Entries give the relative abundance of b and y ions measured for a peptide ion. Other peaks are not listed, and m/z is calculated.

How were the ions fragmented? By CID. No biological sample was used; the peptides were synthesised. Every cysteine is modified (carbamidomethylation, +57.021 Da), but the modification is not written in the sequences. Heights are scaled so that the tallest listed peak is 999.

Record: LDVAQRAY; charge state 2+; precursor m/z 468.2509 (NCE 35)
moz:822.410 intensity:110 assignment:y7,
moz:754.421 intensity:539 assignment:b7,
moz:707.383 intensity:859 assignment:y6,
moz:683.383 intensity:140 assignment:b6,
moz:608.315 intensity:999 assignment:y5,
moz:537.278 intensity:649 assignment:y4,
moz:527.282 intensity:110 assignment:b5,
moz:411.709 intensity:60 assignment:y7^2,
moz:409.219 intensity:320 assignment:y3,
moz:399.224 intensity:190 assignment:b4,
moz:377.714 intensity:290 assignment:b7^2,
moz:354.195 intensity:240 assignment:y6^2,
moz:342.195 intensity:50 assignment:b6^2,
moz:328.187 intensity:320 assignment:b3,
moz:304.661 intensity:10 assignment:y5^2,
moz:269.143 intensity:20 assignment:y4^2,
moz:253.118 intensity:110 assignment:y2,
moz:229.118 intensity:430 assignment:b2,
moz:182.081 intensity:370 assignment:y1

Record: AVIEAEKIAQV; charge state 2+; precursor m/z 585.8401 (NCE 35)
moz:1053.594 intensity:60 assignment:b10,
moz:1000.567 intensity:50 assignment:y9,
moz:925.535 intensity:330 assignment:b9,
moz:887.483 intensity:120 assignment:y8,
moz:854.498 intensity:240 assignment:b8,
moz:758.441 intensity:140 assignment:y7,
moz:741.414 intensity:150 assignment:b7,
moz:687.404 intensity:110 assignment:y6,
moz:613.319 intensity:160 assignment:b6,
moz:558.361 intensity:80 assignment:y5,
moz:527.301 intensity:999 assignment:b10^2,
moz:500.787 intensity:320 assignment:y9^2,
moz:484.277 intensity:90 assignment:b5,
moz:463.271 intensity:170 assignment:b9^2,
moz:430.266 intensity:90 assignment:y4,
moz:427.753 intensity:20 assignment:b8^2,
moz:413.239 intensity:80 assignment:b4,
moz:371.211 intensity:10 assignment:b7^2,
moz:317.182 intensity:70 assignment:y3,
moz:284.197 intensity:50 assignment:b3,
moz:246.145 intensity:110 assignment:y2,
moz:171.113 intensity:10 assignment:b2

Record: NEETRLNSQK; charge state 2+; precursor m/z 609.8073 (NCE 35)
moz:1072.502 intensity:999 assignment:b9,
moz:975.522 intensity:533 assignment:y8,
moz:944.443 intensity:400 assignment:b8,
moz:857.411 intensity:733 assignment:b7,
moz:846.479 intensity:666 assignment:y7,
moz:745.432 intensity:200 assignment:y6,
moz:743.368 intensity:400 assignment:b6,
moz:630.284 intensity:333 assignment:b5,
moz:589.330 intensity:400 assignment:y5,
moz:552.786 intensity:333 assignment:y9^2,
moz:536.755 intensity:133 assignment:b9^2,
moz:488.265 intensity:866 assignment:y8^2,
moz:476.246 intensity:333 assignment:y4,
moz:474.183 intensity:133 assignment:b4,
moz:472.725 intensity:133 assignment:b8^2,
moz:423.743 intensity:333 assignment:y7^2,
moz:373.135 intensity:266 assignment:b3,
moz:362.203 intensity:333 assignment:y3,
moz:275.171 intensity:67 assignment:y2,
moz:244.093 intensity:533 assignment:b2

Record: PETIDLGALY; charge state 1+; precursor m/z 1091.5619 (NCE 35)
moz:910.488 intensity:999 assignment:b9,
moz:865.467 intensity:60 assignment:y8,
moz:797.404 intensity:739 assignment:b8,
moz:764.419 intensity:30 assignment:y7,
moz:726.367 intensity:80 assignment:b7,
moz:669.345 intensity:220 assignment:b6,
moz:651.335 intensity:240 assignment:y6,
moz:556.261 intensity:559 assignment:b5,
moz:536.308 intensity:40 assignment:y5,
moz:441.234 intensity:80 assignment:b4,
moz:423.224 intensity:110 assignment:y4,
moz:328.150 intensity:40 assignment:b3

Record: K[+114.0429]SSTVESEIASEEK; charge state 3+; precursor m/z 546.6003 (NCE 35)
moz:1021.468 intensity:20 assignment:y9,
moz:962.443 intensity:130 assignment:b8,
moz:892.426 intensity:90 assignment:y8,
moz:833.400 intensity:60 assignment:b7,
moz:805.394 intensity:80 assignment:y7,
moz:746.368 intensity:430 assignment:b6,
moz:698.328 intensity:110 assignment:y13^2,
moz:681.823 intensity:80 assignment:b12^2,
moz:676.351 intensity:639 assignment:y6,
moz:654.812 intensity:70 assignment:y12^2,
moz:617.325 intensity:470 assignment:b5,
moz:611.296 intensity:10 assignment:y11^2,
moz:573.786 intensity:799 assignment:b10^2,
moz:563.267 intensity:999 assignment:y5,
moz:560.772 intensity:30 assignment:y10^2,
moz:538.267 intensity:969 assignment:b9^2,
moz:518.257 intensity:599 assignment:b4,
moz:511.238 intensity:290 assignment:y9^2,
moz:492.230 intensity:729 assignment:y4,
moz:481.725 intensity:699 assignment:b8^2,
moz:446.717 intensity:200 assignment:y8^2,
moz:417.209 intensity:200 assignment:b3,
moz:405.198 intensity:150 assignment:y3,
moz:403.201 intensity:40 assignment:y7^2,
moz:373.688 intensity:100 assignment:b6^2,
moz:338.679 intensity:90 assignment:y6^2,
moz:330.177 intensity:50 assignment:b2,
moz:309.166 intensity:30 assignment:b5^2,
moz:282.137 intensity:10 assignment:y5^2,
moz:276.155 intensity:70 assignment:y2,
moz:259.632 intensity:10 assignment:b4^2

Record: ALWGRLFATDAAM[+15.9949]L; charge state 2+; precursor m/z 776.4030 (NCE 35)
moz:1367.678 intensity:10 assignment:y12,
moz:1273.669 intensity:400 assignment:b12,
moz:1202.632 intensity:200 assignment:b11,
moz:1181.598 intensity:60 assignment:y11,
moz:1131.595 intensity:160 assignment:b10,
moz:1124.577 intensity:10 assignment:y10,
moz:1016.568 intensity:450 assignment:b9,
moz:968.476 intensity:30 assignment:y9,
moz:915.520 intensity:420 assignment:b8,
moz:855.392 intensity:100 assignment:y8,
moz:844.483 intensity:509 assignment:b7,
moz:710.856 intensity:999 assignment:b13^2,
moz:708.323 intensity:290 assignment:y7,
moz:697.414 intensity:220 assignment:b6,
moz:684.342 intensity:210 assignment:y12^2,
moz:637.286 intensity:500 assignment:y6,
moz:601.819 intensity:70 assignment:b11^2,
moz:584.330 intensity:50 assignment:b5,
moz:566.301 intensity:10 assignment:b10^2,
moz:536.238 intensity:130 assignment:y5,
moz:421.212 intensity:50 assignment:y4,
moz:350.174 intensity:80 assignment:y3,
moz:279.137 intensity:130 assignment:y2

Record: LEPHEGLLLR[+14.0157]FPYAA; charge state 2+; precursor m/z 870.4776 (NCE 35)
moz:1497.821 intensity:10 assignment:y13,
moz:1400.769 intensity:50 assignment:y12,
moz:1319.747 intensity:140 assignment:b11,
moz:1263.710 intensity:80 assignment:y11,
moz:1172.679 intensity:190 assignment:b10,
moz:1134.667 intensity:200 assignment:y10,
moz:1077.646 intensity:90 assignment:y9,
moz:1002.562 intensity:180 assignment:b9,
moz:964.561 intensity:110 assignment:y8,
moz:889.478 intensity:80 assignment:b8,
moz:851.477 intensity:210 assignment:y7,
moz:825.954 intensity:310 assignment:b14^2,
moz:790.435 intensity:120 assignment:b13^2,
moz:776.394 intensity:100 assignment:b7,
moz:749.414 intensity:999 assignment:y13^2,
moz:738.393 intensity:200 assignment:y6,
moz:708.904 intensity:30 assignment:b12^2,
moz:700.888 intensity:60 assignment:y12^2,
moz:663.310 intensity:20 assignment:b6,
moz:660.377 intensity:60 assignment:b11^2,
moz:632.358 intensity:10 assignment:y11^2,
moz:606.288 intensity:40 assignment:b5,
moz:568.277 intensity:120 assignment:y5,
moz:567.837 intensity:20 assignment:y10^2,
moz:539.326 intensity:20 assignment:y9^2,
moz:501.785 intensity:60 assignment:b9^2,
moz:482.784 intensity:40 assignment:y8^2,
moz:421.208 intensity:70 assignment:y4,
moz:243.134 intensity:20 assignment:b2

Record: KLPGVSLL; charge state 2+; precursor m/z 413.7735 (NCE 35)
moz:695.445 intensity:579 assignment:b7,
moz:585.361 intensity:949 assignment:y6,
moz:582.361 intensity:120 assignment:b6,
moz:495.329 intensity:999 assignment:b5,
moz:488.308 intensity:60 assignment:y5,
moz:396.261 intensity:40 assignment:b4,
moz:348.226 intensity:200 assignment:b7^2,
moz:339.239 intensity:280 assignment:b3,
moz:332.218 intensity:649 assignment:y3,
moz:245.186 intensity:70 assignment:y2,
moz:242.186 intensity:450 assignment:b2,
moz:132.102 intensity:110 assignment:y1

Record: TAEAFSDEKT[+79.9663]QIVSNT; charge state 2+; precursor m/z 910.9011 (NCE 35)
moz:1587.694 intensity:110 assignment:b14,
moz:1519.668 intensity:30 assignment:y13,
moz:1500.662 intensity:999 assignment:b13,
moz:1448.630 intensity:40 assignment:y12,
moz:1401.593 intensity:779 assignment:b12,
moz:1301.562 intensity:110 assignment:y11,
moz:1288.509 intensity:150 assignment:b11,
moz:1214.530 intensity:70 assignment:y10,
moz:1160.451 intensity:40 assignment:b10,
moz:1099.503 intensity:80 assignment:y9,
moz:979.437 intensity:80 assignment:b9,
moz:970.461 intensity:100 assignment:y8,
moz:860.377 intensity:110 assignment:y15^2,
moz:851.342 intensity:549 assignment:b8,
moz:842.366 intensity:380 assignment:y7,
moz:824.859 intensity:110 assignment:y14^2,
moz:794.351 intensity:340 assignment:b14^2,
moz:760.337 intensity:220 assignment:y13^2,
moz:750.835 intensity:460 assignment:b13^2,
moz:722.299 intensity:200 assignment:b7,
moz:701.300 intensity:669 assignment:b12^2,
moz:661.352 intensity:110 assignment:y6,
moz:651.285 intensity:50 assignment:y11^2,
moz:644.758 intensity:230 assignment:b11^2,
moz:607.272 intensity:90 assignment:b6,
moz:580.729 intensity:50 assignment:b10^2,
moz:550.255 intensity:60 assignment:y9^2,
moz:533.293 intensity:120 assignment:y5,
moz:520.240 intensity:110 assignment:b5,
moz:490.222 intensity:30 assignment:b9^2,
moz:485.734 intensity:70 assignment:y8^2,
moz:420.209 intensity:260 assignment:y4,
moz:373.172 intensity:70 assignment:b4,
moz:321.140 intensity:220 assignment:y3,
moz:302.135 intensity:50 assignment:b3

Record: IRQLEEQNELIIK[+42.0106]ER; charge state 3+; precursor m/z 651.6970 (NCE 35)
moz:1366.733 intensity:20 assignment:b11,
moz:1253.648 intensity:60 assignment:b10,
moz:1140.564 intensity:50 assignment:b9,
moz:1056.605 intensity:30 assignment:y8,
moz:1011.522 intensity:20 assignment:b8,
moz:942.562 intensity:40 assignment:y7,
moz:897.479 intensity:50 assignment:b7,
moz:889.986 intensity:150 assignment:b14^2,
moz:842.449 intensity:30 assignment:y13^2,
moz:825.465 intensity:250 assignment:b13^2,
moz:813.519 intensity:250 assignment:y6,
moz:769.420 intensity:80 assignment:b6,
moz:740.412 intensity:370 assignment:b12^2,
moz:721.878 intensity:30 assignment:y11^2,
moz:700.435 intensity:549 assignment:y5,
moz:683.870 intensity:579 assignment:b11^2,
moz:640.378 intensity:140 assignment:b5,
moz:627.328 intensity:999 assignment:b10^2,
moz:592.835 intensity:20 assignment:y9^2,
moz:587.351 intensity:919 assignment:y4,
moz:570.786 intensity:519 assignment:b9^2,
moz:528.806 intensity:50 assignment:y8^2,
moz:511.335 intensity:40 assignment:b4,
moz:506.265 intensity:40 assignment:b8^2,
moz:474.267 intensity:400 assignment:y3,
moz:471.785 intensity:30 assignment:y7^2,
moz:449.243 intensity:30 assignment:b7^2,
moz:407.263 intensity:40 assignment:y6^2,
moz:398.251 intensity:20 assignment:b3,
moz:385.214 intensity:20 assignment:b6^2,
moz:350.721 intensity:70 assignment:y5^2,
moz:304.162 intensity:150 assignment:y2,
moz:294.179 intensity:40 assignment:y4^2,
moz:270.192 intensity:10 assignment:b2

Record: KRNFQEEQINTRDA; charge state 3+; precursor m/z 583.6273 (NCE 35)
moz:1075.501 intensity:71 assignment:y9,
moz:1060.517 intensity:71 assignment:b8,
moz:946.459 intensity:153 assignment:y8,
moz:932.458 intensity:117 assignment:b7,
moz:830.414 intensity:94 assignment:b13^2,
moz:817.416 intensity:341 assignment:y7,
moz:810.890 intensity:129 assignment:y13^2,
moz:803.416 intensity:165 assignment:b6,
moz:772.900 intensity:94 assignment:b12^2,
moz:732.839 intensity:24 assignment:y12^2,
moz:694.849 intensity:94 assignment:b11^2,
moz:689.358 intensity:682 assignment:y6,
moz:675.818 intensity:94 assignment:y11^2,
moz:674.373 intensity:165 assignment:b5,
moz:644.326 intensity:364 assignment:b10^2,
moz:602.284 intensity:12 assignment:y10^2,
moz:587.304 intensity:59 assignment:b9^2,
moz:576.274 intensity:999 assignment:y5,
moz:546.315 intensity:117 assignment:b4,
moz:538.254 intensity:141 assignment:y9^2,
moz:530.762 intensity:717 assignment:b8^2,
moz:473.733 intensity:47 assignment:y8^2,
moz:466.733 intensity:270 assignment:b7^2,
moz:462.231 intensity:623 assignment:y4,
moz:409.212 intensity:35 assignment:y7^2,
moz:402.212 intensity:188 assignment:b6^2,
moz:399.246 intensity:35 assignment:b3,
moz:361.183 intensity:129 assignment:y3,
moz:345.182 intensity:35 assignment:y6^2,
moz:337.690 intensity:47 assignment:b5^2,
moz:285.203 intensity:35 assignment:b2,
moz:273.661 intensity:24 assignment:b4^2,
moz:205.082 intensity:24 assignment:y2

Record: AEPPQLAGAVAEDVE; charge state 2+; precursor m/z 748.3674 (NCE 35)
moz:1348.674 intensity:110 assignment:b14,
moz:1249.606 intensity:280 assignment:b13,
moz:1134.579 intensity:180 assignment:b12,
moz:1005.536 intensity:210 assignment:b11,
moz:973.484 intensity:160 assignment:y10,
moz:934.499 intensity:989 assignment:b10,
moz:860.400 intensity:220 assignment:y9,
moz:835.431 intensity:470 assignment:b9,
moz:789.362 intensity:829 assignment:y8,
moz:764.394 intensity:120 assignment:b8,
moz:732.341 intensity:80 assignment:y7,
moz:707.372 intensity:999 assignment:b7,
moz:661.304 intensity:539 assignment:y6,
moz:636.335 intensity:230 assignment:b6,
moz:562.235 intensity:639 assignment:y5,
moz:523.251 intensity:130 assignment:b5,
moz:491.198 intensity:110 assignment:y4,
moz:395.193 intensity:10 assignment:b4,
moz:362.156 intensity:50 assignment:y3,
moz:298.140 intensity:20 assignment:b3,
moz:247.129 intensity:50 assignment:y2